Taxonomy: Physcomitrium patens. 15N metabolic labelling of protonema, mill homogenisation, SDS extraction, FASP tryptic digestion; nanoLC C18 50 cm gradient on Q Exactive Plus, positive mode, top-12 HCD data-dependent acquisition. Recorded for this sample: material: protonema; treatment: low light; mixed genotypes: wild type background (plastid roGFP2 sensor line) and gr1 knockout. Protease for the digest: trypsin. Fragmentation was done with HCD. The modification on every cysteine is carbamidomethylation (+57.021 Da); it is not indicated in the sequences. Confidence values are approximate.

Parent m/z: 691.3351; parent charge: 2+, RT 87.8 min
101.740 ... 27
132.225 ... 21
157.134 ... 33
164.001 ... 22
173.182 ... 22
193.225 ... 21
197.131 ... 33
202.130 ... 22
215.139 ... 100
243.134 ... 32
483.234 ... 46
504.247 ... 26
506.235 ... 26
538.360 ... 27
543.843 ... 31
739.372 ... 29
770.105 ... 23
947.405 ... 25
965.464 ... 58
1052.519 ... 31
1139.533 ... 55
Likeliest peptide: EISSPEFTNTTR (highly likely, 90%)
Elemental formula: C58H92N16O23 | Calculated mass: 1380.6521 Da | Precursor error: +2.5 ppm | Bonds covered: 3 of 11
Explained peaks:
mz,ion
215.139,a(2)
965.464,y(8)
1139.533,y(10)
483.234,y(8) 2+
243.134,b(2)
739.372,y(6)